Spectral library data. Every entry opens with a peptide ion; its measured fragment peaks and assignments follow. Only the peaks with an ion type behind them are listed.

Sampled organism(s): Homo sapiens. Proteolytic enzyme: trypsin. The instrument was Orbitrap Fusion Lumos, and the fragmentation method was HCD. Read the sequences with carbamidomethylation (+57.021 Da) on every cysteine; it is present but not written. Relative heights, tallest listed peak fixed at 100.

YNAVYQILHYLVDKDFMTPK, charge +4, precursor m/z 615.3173
120.08	6	imm. F
136.08	100	imm. Y
158.09	9	int(NA-CO)
186.09	8	int(NA)
244.16	21	y2
261.09	12	b2-NH3
278.11	32	b2
285.16	6	int(NAV)
292.13	17	int(YQ)
345.21	7	y3
349.15	14	b3
405.21	7	int(YQI)
433.73	7	y7 2+
623.33	6	y5
671.01	19	y16 3+
727.72	11	y18 3+
738.35	10	y6
747.38	12	y12 2+
803.92	15	y13 2+
860.46	15	y14 2+
860.96	18	b14 2+
915.49	6	y15-H2O 2+
915.98	10	y15-NH3 2+
924.49	12	y15 2+
924.99	16	y15 2+ isotope
981.47	8	y8
1006.02	25	y16 2+
1080.54	9	y9
1356.69	9	y11
Confidence: 99%

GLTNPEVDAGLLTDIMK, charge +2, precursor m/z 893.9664
129.10	11	y1-H2O
143.12	24	a2
147.11	9	y1
171.11	27	b2
198.09	9	int(TN-H2O)
199.11	13	int(PE-CO)
212.10	7	int(NP)
216.10	26	int(TN)
227.10	30	int(PE)
254.15	19	b3-H2O
272.16	18	b3
278.15	15	y2
326.17	16	int(PEV)
368.19	16	b4-H2O
386.20	8	b4
391.24	8	y3
441.20	18	int(PEVD)
506.26	11	y4
595.27	10	b6-NH3
607.31	18	y5
701.37	34	y13 2+
701.87	45	y13 2+ isotope
720.40	16	y6
833.48	8	y7
890.50	30	y8
961.54	28	y9
1076.56	59	y10
1175.63	41	y11
1304.68	16	y12
1305.68	17	y12 isotope
1401.73	75	y13
1402.73	100	y13 isotope
Confidence: 99%

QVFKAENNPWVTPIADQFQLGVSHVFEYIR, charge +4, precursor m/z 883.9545
120.08	10	imm. F
200.14	15	a2
228.13	12	b2
256.14	15	int(PW-CO)
284.14	17	int(PW)
451.27	8	y3
466.24	10	b8 2+
505.76	12	b9-H2O 2+
506.25	12	b9-NH3 2+
514.76	11	b9 2+
598.80	9	b10-H2O 2+
707.03	11	y18 3+
707.37	23	y18 3+ isotope
727.38	14	y5
914.44	23	b8-NH3
919.47	8	y15 2+
919.97	14	y15 2+ isotope
931.46	18	b8
954.98	19	y16 2+
955.48	28	y16 2+ isotope
963.50	10	y7
1050.53	23	y8
1060.05	58	y18 2+
1060.55	100	y18 2+ isotope
1110.57	34	y19 2+
1111.08	70	y19 2+ isotope
1160.11	20	y20 2+
1160.61	36	y20 2+ isotope
1206.62	37	y10
1319.71	13	y11
1447.76	12	y12
1448.77	13	y12 isotope
Confidence: 99%